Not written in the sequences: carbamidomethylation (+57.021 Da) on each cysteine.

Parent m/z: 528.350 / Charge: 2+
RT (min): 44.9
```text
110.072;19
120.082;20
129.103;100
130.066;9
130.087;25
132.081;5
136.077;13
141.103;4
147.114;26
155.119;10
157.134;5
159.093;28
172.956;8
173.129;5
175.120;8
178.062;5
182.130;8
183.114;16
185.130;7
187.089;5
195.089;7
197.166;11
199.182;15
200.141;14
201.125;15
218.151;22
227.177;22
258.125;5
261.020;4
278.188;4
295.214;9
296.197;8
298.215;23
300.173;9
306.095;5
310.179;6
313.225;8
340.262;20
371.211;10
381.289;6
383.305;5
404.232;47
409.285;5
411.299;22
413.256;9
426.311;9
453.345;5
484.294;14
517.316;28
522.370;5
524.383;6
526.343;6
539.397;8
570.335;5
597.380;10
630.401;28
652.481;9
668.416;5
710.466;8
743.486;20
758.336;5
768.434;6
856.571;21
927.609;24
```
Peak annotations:
147.114,y1
218.151,y2
404.232,y3
517.316,y4
630.401,y5
743.486,y6
856.571,y7
927.609,y8
200.141,b2
313.225,b3
426.311,b4
539.397,b5
652.481,b6
129.103,y1-H2O
130.087,y1-NH3
201.125,y2-NH3
182.130,b2-H2O
183.114,b2-NH3
295.214,b3-H2O
296.197,b3-NH3
409.285,b4-NH3
522.370,b5-NH3
157.134,int. AL-CO
185.130,int. AL
199.182,int. LI-CO
227.177,int. LI
258.125,int. WA
298.215,int. ALI
300.173,int. IW
340.262,int. LII
371.211,int. IWA
411.299,int. ALII
413.256,int. IIW
453.345,int. LIII
484.294,int. IIWA
526.343,int. IIIW
159.093,Imm-W
Proposed sequence: KALIIIWAK
Conf.: 0.90
Close rivals: nothing close
Modifications: none | Elemental formula: C53H90N12O10 | Bonds covered: 8 of 8

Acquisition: The sample was obtained from Homo sapiens. Digestion protease: trypsin. Fragmentation technique: HCD.